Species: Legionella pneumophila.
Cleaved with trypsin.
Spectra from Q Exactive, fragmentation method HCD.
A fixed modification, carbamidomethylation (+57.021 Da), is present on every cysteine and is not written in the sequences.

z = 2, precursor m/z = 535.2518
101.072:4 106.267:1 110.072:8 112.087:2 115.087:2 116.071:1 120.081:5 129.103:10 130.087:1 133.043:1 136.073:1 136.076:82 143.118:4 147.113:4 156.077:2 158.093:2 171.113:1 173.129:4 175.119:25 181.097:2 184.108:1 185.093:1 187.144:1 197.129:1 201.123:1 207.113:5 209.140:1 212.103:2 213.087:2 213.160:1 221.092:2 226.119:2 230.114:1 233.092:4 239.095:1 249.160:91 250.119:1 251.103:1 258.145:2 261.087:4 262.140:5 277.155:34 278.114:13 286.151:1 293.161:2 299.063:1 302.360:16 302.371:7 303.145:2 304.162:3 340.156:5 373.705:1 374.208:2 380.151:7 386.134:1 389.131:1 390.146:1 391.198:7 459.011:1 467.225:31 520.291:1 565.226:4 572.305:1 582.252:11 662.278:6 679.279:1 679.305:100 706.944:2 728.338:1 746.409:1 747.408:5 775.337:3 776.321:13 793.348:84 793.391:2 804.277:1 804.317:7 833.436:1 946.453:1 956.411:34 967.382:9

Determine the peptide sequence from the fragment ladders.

The precursor is at m/z 535.2518, its charge is 2+, and its neutral mass is 1068.489 Da.

The y ladder begins at 19.018 (water plus a proton) and is read from the C-terminus:
y1 175.119: +156.101 = R
y2 304.162: +129.043 = E
y3 467.225: +163.063 = Y
y4 582.252: +115.027 = D
y5 679.305: +97.053 = P
y6 793.348: +114.043 = N
y7 956.411: +163.063 = Y
Mass difference, last y ion to MH+: 113.09 = L/I

Here is the b series, read from the N-terminus and starting from a proton (1.007):
b2 277.155: +276.148 = a gap that fits L/I + Y (order open)
b3 391.198: +114.043 = N

Match = IYNPDYER, mass (calc.) = 1068.488 Da. Telling L from I takes more than these masses.

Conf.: secure, 99%
Assignments: 175.119 [y1] | 304.162 [y2] | 467.225 [y3] | 582.252 [y4] | 679.305 [y5] | 340.156 [y5++] | 793.348 [y6] | 956.411 [y7] | 277.155 [b2] | 391.198 [b3] | 158.093 [y1-NH3] | 286.151 [y2-H2O] | 565.226 [y4-NH3] | 662.278 [y5-NH3] | 775.337 [y6-H2O] | 776.321 [y6-NH3] | 249.160 [a2] | 184.108 [internal NP-CO] | 185.093 [internal PD-CO] | 212.103 [internal NP] | 213.087 [internal PD] | 250.119 [internal YN-CO] | 278.114 [internal YN] | 112.087 [immonium R-NH3] | 136.076 [immonium Y]